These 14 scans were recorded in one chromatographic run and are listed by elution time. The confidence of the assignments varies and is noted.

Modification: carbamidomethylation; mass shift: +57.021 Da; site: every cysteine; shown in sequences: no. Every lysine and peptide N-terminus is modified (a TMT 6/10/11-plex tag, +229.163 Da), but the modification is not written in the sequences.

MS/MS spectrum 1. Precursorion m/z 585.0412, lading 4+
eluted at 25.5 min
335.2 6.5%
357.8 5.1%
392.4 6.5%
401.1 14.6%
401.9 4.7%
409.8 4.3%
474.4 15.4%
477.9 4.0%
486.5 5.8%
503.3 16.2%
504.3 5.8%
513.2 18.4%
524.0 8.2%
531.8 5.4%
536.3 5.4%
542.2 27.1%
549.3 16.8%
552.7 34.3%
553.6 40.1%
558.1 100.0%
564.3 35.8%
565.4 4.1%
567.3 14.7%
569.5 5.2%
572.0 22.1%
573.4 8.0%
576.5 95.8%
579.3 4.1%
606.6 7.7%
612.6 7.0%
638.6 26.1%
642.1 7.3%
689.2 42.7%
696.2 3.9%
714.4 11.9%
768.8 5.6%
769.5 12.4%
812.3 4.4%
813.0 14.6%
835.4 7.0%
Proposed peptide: CLPNSCTTQVPNHSLSHR (85%)
Matched peaks: 474.4 y8^2+, 503.3 b2, 504.3 b2 isotope, 513.2 y13^3+, 524.0 y9^2+, 542.2 y14^3+, 638.6 y11^2+, 689.2 y12^2+, 714.4 b4, 812.3 y14^2+

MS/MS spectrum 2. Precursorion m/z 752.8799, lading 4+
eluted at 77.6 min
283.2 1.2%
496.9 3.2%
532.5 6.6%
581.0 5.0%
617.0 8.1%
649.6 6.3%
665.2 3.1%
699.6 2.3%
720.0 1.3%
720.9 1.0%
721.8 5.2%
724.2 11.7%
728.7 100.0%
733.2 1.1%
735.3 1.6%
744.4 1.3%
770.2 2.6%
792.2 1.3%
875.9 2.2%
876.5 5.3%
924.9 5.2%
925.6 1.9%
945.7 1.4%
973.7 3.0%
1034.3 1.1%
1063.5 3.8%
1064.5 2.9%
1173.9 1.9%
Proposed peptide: RDFTNEAPPAPLPDASASPLS(+79.97)PHRR (45%); else RDFTNEAPPAPLPDASAS(+79.97)PLSPHRR (25%); else RDFTNEAPPAPLPDAS(+79.97)ASPLSPHRR (10%)
Matched peaks (best match): 496.9 b6^2+, 532.5 b7^2+, 617.0 y17^3+ or y18-H3PO4^3+, 649.6 y18^3+, 665.2 b10^2+, 728.7 precursor-H3PO4^4+, 770.2 b12^2+, 973.7 y18^2+, 1063.5 b7

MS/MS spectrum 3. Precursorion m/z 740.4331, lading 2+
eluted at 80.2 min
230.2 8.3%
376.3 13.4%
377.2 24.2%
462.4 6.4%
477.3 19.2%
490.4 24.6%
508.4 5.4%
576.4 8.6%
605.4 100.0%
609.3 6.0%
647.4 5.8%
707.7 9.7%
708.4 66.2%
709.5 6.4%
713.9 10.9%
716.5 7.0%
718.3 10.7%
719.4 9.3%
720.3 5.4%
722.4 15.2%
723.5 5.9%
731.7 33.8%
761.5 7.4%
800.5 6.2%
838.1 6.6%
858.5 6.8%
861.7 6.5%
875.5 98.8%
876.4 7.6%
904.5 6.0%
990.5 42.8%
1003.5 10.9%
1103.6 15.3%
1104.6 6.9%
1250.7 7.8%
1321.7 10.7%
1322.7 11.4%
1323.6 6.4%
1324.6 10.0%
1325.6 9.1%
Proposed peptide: FIN(+0.98)NNAVTK (98%)
Matched peaks: 376.3 y1, 377.2 b1, 462.4 a2, 477.3 y2, 490.4 b2, 576.4 y3, 605.4 b3, 647.4 y4, 731.7 precursor-H2O^2+, 761.5 y5, 858.5 y6-NH3, 875.5 y6, 876.4 y6 isotope, 904.5 b6, 990.5 y7, 1003.5 b7, 1103.6 y8, 1104.6 b8

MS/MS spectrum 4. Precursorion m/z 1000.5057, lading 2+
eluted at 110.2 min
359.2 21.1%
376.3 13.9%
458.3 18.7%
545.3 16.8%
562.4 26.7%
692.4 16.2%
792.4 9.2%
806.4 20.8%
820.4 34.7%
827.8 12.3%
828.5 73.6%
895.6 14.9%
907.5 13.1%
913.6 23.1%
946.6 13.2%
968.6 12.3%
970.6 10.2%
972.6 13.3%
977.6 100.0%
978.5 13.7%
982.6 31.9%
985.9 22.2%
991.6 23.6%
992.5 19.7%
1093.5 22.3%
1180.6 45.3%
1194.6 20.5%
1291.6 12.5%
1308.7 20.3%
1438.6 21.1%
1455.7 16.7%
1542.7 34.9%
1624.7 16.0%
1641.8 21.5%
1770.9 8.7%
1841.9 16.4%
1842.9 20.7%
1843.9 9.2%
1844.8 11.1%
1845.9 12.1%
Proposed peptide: EVSFQSTGES(+27.99)EWK (85%)
Matched peaks: 359.2 b1, 376.3 y1, 458.3 b2, 545.3 b3, 562.4 y2, 692.4 b4, 792.4 a5, 806.4 y4, 820.4 b5, 907.5 b6, 991.6 precursor-H2O^2+, 992.5 y6, 1093.5 y7, 1180.6 y8, 1194.6 b9, 1291.6 b10-H2O or y9-NH3, 1308.7 y9, 1438.6 b11, 1455.7 y10, 1542.7 y11, 1624.7 b12, 1641.8 y12

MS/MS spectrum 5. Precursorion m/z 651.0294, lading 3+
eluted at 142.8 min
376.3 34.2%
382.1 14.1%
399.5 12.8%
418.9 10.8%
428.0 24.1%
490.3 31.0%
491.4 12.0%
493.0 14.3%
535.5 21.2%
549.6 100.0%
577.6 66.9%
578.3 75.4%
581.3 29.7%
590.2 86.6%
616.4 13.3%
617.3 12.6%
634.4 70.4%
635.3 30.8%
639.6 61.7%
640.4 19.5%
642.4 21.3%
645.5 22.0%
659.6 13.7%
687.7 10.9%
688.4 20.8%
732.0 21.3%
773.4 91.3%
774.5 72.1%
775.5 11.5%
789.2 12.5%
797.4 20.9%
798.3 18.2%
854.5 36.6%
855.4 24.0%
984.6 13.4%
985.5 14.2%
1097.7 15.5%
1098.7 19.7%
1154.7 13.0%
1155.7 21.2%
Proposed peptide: GQ(+0.98)ILMPNIGYGSNK (90%)
Matched peaks: 376.3 y1, 399.5 y5^2+, 428.0 y6^2+, 490.3 y2, 491.4 y2 isotope, 493.0 b7^2+, 549.6 b8^2+, 577.6 b9^2+ or y3, 590.2 y9^2+, 616.4 y4-H2O, 634.4 y4, 635.3 y4 isotope, 642.4 b4, 659.6 b10^2+, 773.4 b5, 797.4 y5, 854.5 y6, 855.4 y6 isotope, 984.6 b7, 1097.7 b8, 1154.7 b9

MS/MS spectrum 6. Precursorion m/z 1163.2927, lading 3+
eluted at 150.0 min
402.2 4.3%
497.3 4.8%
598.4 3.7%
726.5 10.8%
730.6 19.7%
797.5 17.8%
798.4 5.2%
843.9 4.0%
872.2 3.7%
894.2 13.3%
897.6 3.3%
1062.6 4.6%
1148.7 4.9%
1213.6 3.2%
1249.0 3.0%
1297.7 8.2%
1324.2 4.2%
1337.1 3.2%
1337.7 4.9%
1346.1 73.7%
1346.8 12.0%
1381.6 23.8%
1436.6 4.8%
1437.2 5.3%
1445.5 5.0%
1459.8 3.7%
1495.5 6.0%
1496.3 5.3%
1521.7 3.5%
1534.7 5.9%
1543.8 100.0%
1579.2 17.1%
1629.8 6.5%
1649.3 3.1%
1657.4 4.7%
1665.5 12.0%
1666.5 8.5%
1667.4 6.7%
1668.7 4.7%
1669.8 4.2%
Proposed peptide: unidentified

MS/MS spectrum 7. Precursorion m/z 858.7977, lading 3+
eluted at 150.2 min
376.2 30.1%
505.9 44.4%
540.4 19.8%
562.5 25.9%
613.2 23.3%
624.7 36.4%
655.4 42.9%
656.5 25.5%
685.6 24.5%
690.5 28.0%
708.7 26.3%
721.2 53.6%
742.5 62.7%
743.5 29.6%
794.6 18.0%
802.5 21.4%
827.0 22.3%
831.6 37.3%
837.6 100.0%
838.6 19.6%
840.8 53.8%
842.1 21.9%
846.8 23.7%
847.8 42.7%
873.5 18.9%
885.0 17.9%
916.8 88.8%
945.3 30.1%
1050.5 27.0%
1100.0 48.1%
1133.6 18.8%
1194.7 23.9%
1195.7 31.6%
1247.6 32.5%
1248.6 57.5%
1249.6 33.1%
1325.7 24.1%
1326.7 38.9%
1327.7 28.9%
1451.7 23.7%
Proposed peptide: NLALMTHITTDM(+15.99)EDGPIVK as its M+1 isotope (99%)
Matched peaks: 376.2 y1, 505.9 b7^2+, 562.5 b8^2+, 613.2 b9^2+, 624.7 y9^2+, 685.6 y4, 721.2 b11^2+, 742.5 y5, 743.5 y5 isotope, 794.6 b12^2+, 873.5 b6, 916.8 b14^2+, 945.3 b15^2+, 1100.0 b18^2+, 1133.6 y8, 1248.6 y9, 1249.6 y9 isotope, 1325.7 b10

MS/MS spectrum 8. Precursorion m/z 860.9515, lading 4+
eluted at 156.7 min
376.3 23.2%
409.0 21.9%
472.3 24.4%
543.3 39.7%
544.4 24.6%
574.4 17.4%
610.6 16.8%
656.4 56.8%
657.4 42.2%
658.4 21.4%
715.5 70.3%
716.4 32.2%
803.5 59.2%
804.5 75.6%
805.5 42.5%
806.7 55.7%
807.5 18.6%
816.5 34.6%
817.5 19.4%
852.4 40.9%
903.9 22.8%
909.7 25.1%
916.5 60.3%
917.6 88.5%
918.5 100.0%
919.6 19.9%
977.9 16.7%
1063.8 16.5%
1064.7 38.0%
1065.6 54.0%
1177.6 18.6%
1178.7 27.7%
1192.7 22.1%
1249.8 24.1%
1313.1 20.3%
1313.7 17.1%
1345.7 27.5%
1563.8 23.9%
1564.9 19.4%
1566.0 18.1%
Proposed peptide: ENTPPVVISADQMVNEDSQVQITPNQK as its M+1 isotope (55%)
Matched peaks: 376.3 y1, 409.0 y5^2+, 574.4 b3, 715.5 y4, 716.4 y4 isotope, 806.7 b13^2+, 816.5 y5, 817.5 y5 isotope, 903.9 b15-H2O^2+, 977.9 b16^2+, 1313.1 b22^2+

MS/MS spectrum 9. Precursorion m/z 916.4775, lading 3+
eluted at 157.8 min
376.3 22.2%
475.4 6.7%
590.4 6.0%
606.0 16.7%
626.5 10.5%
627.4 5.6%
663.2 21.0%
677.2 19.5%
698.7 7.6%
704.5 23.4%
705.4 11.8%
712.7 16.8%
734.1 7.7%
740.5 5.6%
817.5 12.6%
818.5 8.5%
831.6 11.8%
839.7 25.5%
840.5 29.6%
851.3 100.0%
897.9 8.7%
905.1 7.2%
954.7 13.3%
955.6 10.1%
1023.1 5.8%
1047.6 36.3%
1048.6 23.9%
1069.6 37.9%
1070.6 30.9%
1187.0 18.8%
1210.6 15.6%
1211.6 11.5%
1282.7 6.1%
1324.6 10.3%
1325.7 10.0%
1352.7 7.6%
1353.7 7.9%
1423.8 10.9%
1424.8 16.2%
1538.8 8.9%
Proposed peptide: VIAINVDDPDAANYN(+0.98)DINDVK (55%); else VIAINVDDPDAANYNDIN(+0.98)DVK (35%)
Matched peaks (best match): 376.3 y1, 475.4 y2, 590.4 y3, 606.0 y8^2+, 626.5 b4, 627.4 b4 isotope, 663.2 y9^2+, 677.2 b11^2+, 698.7 y10^2+, 704.5 y4, 705.4 y4 isotope, 712.7 b12^2+, 734.1 y11^2+, 740.5 b5, 817.5 y5, 818.5 y5 isotope, 839.7 b6 or y13^2+, 851.3 b14^2+, 897.9 y14^2+, 954.7 b7, 955.6 b7 isotope, 1047.6 y7, 1048.6 y7 isotope, 1069.6 b8, 1070.6 b8 isotope, 1187.0 b20^2+, 1210.6 y8, 1211.6 y8 isotope, 1324.6 y9, 1325.7 y9 isotope, 1352.7 b11, 1353.7 b11 isotope, 1423.8 b12

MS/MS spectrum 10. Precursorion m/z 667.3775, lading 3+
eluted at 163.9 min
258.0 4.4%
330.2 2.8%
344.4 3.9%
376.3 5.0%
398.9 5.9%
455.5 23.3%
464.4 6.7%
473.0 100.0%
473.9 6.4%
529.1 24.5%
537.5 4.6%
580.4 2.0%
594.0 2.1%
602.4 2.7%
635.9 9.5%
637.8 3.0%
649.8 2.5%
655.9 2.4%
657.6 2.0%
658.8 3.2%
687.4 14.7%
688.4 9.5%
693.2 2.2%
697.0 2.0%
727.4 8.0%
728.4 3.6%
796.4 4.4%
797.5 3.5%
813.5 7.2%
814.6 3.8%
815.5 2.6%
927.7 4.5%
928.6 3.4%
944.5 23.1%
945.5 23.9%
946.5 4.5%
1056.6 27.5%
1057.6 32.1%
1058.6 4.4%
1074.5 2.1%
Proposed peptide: LGDVISIQ(+0.98)PCPDVK (90%)
Matched peaks: 344.4 y4^2+, 376.3 y1, 455.5 b7-H2O^2+, 464.4 b7^2+, 473.0 y6^2+, 529.1 b8^2+, 537.5 y7^2+, 594.0 y8^2+, 687.4 y4, 727.4 b5, 728.4 b5 isotope, 796.4 b6-H2O, 927.7 b7, 944.5 y6, 1056.6 b8

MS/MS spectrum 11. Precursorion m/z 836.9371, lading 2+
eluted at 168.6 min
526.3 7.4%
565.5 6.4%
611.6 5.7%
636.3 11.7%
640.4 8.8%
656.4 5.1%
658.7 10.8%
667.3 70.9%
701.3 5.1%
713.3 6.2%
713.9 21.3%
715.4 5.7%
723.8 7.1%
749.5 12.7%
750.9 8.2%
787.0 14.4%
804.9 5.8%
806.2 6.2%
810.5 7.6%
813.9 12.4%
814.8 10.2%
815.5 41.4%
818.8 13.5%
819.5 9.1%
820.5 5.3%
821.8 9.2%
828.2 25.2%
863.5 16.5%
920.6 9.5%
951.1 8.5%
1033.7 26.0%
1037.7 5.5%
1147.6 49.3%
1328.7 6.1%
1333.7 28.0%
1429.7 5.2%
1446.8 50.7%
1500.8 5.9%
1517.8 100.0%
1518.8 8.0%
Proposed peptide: DYQLNGLNWLAH (99%)
Matched peaks: 526.3 y4, 636.3 b3, 640.4 y5, 749.5 b4, 810.5 y7, 828.2 precursor-H2O^2+, 863.5 b5, 920.6 b6, 1033.7 b7, 1037.7 y9, 1147.6 b8, 1328.7 y11, 1333.7 b9, 1429.7 b10-NH3, 1446.8 b10, 1500.8 b11-NH3, 1517.8 b11, 1518.8 b11 isotope

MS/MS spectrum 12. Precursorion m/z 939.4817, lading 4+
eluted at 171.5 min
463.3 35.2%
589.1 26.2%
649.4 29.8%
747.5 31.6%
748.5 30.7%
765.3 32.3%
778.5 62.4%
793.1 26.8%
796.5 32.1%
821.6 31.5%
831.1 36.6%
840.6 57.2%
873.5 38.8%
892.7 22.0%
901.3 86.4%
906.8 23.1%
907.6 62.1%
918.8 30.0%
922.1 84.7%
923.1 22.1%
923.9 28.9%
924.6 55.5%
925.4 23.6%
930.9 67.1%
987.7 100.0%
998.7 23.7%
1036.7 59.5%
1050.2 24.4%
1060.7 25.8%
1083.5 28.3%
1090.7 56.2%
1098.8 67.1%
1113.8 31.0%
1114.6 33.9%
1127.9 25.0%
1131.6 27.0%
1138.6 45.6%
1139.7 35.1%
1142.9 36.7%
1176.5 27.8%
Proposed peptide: DIQN(+0.98)TQCLLNVEHLSAGCPHVTLQFADSK (35%); else DIQNTQCLLN(+0.98)VEHLSAGCPHVTLQFADSK (20%); else DIQNTQ(+0.98)CLLNVEHLSAGCPHVTLQFADSK (15%); else DIQ(+0.98)NTQCLLNVEHLSAGCPHVTLQFADSK (10%)
Matched peaks (best match): 463.3 y2, 649.4 y4, 796.5 y5, 873.5 b21^3+, 906.8 b22^3+, 923.9 y15^2+, 924.6 y6, 925.4 y6 isotope, 998.7 b15^2+, 1113.8 y18^2+, 1138.6 y8, 1139.7 y8 isotope, 1142.9 b18^2+

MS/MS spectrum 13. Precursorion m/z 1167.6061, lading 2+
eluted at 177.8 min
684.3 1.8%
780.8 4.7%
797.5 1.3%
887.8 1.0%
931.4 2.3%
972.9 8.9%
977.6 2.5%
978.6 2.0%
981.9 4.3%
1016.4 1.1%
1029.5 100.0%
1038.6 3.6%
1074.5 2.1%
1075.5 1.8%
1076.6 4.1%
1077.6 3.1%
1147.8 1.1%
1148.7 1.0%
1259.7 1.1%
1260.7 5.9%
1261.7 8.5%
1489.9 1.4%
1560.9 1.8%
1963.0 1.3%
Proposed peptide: YQQQTVVAIDLAGDETIPGS (60%)
Matched peaks: 977.6 b6, 978.6 b6 isotope, 1074.5 y11, 1075.5 y11 isotope, 1076.6 b7, 1077.6 b7 isotope, 1260.7 b9

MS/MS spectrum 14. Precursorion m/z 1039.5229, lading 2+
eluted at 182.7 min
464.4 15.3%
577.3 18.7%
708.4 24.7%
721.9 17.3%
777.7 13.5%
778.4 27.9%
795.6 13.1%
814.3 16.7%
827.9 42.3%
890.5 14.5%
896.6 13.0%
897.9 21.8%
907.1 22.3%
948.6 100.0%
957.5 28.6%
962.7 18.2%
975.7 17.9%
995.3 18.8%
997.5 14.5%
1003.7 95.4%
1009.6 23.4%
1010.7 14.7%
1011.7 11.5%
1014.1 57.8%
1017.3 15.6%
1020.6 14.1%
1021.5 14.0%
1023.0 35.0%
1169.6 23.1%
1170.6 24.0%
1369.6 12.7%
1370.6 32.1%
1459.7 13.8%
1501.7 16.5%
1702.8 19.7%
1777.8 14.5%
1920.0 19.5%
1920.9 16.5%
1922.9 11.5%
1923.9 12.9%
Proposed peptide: AYLMSICCMVNEK as its M+1 isotope (75%); else AYLMSICCMVN(+0.98)EK (5%)
Matched peaks (best match): 464.4 b2, 577.3 b3, 708.4 b4, 795.6 b5, 890.5 b6-H2O, 1009.6 y6, 1010.7 y6 isotope, 1169.6 y7, 1369.6 y9

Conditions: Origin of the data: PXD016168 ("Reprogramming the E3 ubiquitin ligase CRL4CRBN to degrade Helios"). Organism: Homo sapiens. Digestion was done with trypsin. The measurements used Orbitrap Fusion Lumos as the mass spectrometer and CID for fragmentation. Low-resolution MS/MS; allow 0.5 m/z on fragment masses.